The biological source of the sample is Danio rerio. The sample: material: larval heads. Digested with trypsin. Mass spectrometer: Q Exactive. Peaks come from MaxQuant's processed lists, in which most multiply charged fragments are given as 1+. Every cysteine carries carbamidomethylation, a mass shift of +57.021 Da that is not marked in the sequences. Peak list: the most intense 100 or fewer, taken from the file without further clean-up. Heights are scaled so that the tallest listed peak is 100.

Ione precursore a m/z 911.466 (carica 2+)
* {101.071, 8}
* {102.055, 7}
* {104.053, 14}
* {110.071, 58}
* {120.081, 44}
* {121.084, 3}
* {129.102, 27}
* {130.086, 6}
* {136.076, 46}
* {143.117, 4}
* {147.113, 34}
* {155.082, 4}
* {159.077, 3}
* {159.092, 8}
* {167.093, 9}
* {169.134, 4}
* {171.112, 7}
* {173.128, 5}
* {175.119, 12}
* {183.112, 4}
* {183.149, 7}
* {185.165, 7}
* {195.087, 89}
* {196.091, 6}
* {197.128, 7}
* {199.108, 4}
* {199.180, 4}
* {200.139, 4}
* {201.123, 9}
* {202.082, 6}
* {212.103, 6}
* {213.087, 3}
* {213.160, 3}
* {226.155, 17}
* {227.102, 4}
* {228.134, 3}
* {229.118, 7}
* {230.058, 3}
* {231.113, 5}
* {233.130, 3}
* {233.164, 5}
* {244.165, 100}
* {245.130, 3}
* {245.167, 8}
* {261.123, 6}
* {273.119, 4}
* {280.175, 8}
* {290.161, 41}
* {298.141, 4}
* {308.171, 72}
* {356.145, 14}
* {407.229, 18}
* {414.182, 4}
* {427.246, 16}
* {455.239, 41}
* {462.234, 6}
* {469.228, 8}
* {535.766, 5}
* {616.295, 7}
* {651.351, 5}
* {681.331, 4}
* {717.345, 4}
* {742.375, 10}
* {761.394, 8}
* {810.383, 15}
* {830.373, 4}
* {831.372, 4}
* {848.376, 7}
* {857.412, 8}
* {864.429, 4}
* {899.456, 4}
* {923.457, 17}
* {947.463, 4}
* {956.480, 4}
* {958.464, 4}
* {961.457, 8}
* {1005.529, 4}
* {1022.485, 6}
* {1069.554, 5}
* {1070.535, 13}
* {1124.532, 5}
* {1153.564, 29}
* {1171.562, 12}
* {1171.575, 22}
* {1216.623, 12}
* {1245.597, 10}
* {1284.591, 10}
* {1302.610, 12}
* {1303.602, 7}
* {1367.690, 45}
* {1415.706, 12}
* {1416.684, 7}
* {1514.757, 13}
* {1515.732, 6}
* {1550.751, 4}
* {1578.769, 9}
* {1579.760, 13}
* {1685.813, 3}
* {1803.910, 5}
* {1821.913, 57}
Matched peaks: 244.165 = y2, 195.087 = b2, 308.171 = b3, 110.071 = immonium H, 1821.913 = precursor, 136.076 = immonium Y, 1367.690 = y11, 120.081 = immonium F, 290.161 = b3-18, 455.239 = b4, 147.113 = y1, 1153.564 = b10-18, 129.102 = y1-18, 1171.575 = b10, 407.229 = y3, 226.155 = y2-18, 923.457 = b8, 427.246 = a4, 810.383 = b7, 356.145 = int. PEE, 104.053 = immonium M, 1070.535 = b9, 1579.760 = b13 iso1, 1514.757 = y12, 1302.610 = b11, 1415.706 = b12, 1284.591 = b11-18, 167.093 = a2, 1578.769 = b13, 280.175 = a3, 469.228 = int. PEEI, 245.167 = y2 iso1, 616.295 = int. PEEIF, 102.055 = immonium E, 171.112 = int. GI, 462.234 = b8(2+), 196.091 = b2 iso1, 261.123 = int. YP, 130.086 = y1-17, 535.766 = b9(2+), 651.351 = y5, 227.102 = int. PE, 143.117 = int. GI-28, 717.345 = int. PEEIFT, 199.108 = int. PE-28, 899.456 = y7, 681.331 = b6, 233.130 = int. YP-28, 121.084 = immonium F iso1, 245.130 = int. FP
Peptide matches:
1. HGIFPEEIFTMLYPK 0.99
Elemental formula: C88H128N18O22S
Calculated mass: 1820.9171 Da
Intensity explained: 78%